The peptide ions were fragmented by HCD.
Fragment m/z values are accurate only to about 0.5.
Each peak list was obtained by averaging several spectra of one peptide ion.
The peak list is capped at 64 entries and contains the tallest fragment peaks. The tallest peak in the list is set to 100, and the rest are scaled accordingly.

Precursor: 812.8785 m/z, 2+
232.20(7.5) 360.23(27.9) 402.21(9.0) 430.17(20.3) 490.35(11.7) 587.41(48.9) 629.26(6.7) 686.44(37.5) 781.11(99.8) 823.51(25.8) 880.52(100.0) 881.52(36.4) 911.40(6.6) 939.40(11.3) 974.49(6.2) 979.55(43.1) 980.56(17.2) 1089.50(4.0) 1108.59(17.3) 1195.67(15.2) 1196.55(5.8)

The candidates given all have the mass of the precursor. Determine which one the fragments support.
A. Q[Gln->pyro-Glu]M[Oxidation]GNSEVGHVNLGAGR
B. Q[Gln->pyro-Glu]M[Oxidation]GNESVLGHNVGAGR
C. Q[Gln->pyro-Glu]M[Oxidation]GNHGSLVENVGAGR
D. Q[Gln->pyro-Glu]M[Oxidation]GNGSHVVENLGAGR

A fits best. The b and y ion matches total 12 for A, 7 for B, 4 for C and 5 for D.

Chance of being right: 99%
Explained peaks: 232.20 [y2], 360.23 [y4], 402.21 [a4], 430.17 [b4], 490.35 [y10(2+)], 587.41 [y6], 629.26 [b6-NH3], 686.44 [y7], 823.51 [y8], 880.52 [y9], 881.52 [y9 iso1], 911.40 [a9], 939.40 [b9], 979.55 [y10], 980.56 [y10 iso1], 1108.59 [y11], 1195.67 [y12], 1196.55 [y12 iso1]